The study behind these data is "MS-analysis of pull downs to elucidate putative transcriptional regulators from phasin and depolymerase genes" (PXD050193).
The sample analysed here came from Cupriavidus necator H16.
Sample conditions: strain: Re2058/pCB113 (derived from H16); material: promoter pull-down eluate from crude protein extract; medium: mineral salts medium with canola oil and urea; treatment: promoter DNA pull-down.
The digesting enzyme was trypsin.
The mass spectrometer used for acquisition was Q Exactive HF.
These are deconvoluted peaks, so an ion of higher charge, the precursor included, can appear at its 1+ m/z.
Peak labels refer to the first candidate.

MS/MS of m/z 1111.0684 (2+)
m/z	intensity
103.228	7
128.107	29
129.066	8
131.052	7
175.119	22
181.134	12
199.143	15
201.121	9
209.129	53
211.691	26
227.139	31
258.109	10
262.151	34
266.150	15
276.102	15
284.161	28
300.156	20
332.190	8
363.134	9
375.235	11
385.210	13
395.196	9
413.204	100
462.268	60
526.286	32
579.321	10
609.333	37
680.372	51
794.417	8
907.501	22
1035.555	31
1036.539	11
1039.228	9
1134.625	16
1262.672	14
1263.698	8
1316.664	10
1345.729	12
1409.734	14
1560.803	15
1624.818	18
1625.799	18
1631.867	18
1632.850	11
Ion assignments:
y1 +R: 175.119
y2 +S: 262.151
y3 +L: 375.235
y4 +S: 462.268
y5 +F: 609.333
y6 +A: 680.372
y8 +NI: 907.501
y9 +Q: 1035.555
y10 +V: 1134.625
y11 +Q: 1262.672
y12 +M[Oxidation]: 1409.734
y14 +SQ: 1624.818
b2 +[Acetyl]-LA: 227.139
b3 +G: 284.161
b4 +E: 413.204
b5 +L: 526.286
y12-CH4SO: 1345.729
y14-CH4SO: 1560.803
b2-H2O: 209.129
b3-H2O: 266.150
b4-H2O: 395.196
b6-H2O: 579.321
a1: 128.107
a2: 199.143
a4: 385.210
int(AG): 129.066
int(AGE): 258.109
int(QM[Oxidation]): 276.102
int(GEL): 300.156
int(SQM[Oxidation]): 363.134
Best match: [Acetyl]-LAGELASQM[Oxidation]QVQNIAFSLSR, probability 0.75; or something unlisted, probability 0.25
Precursor neutral mass: 2220.122 Da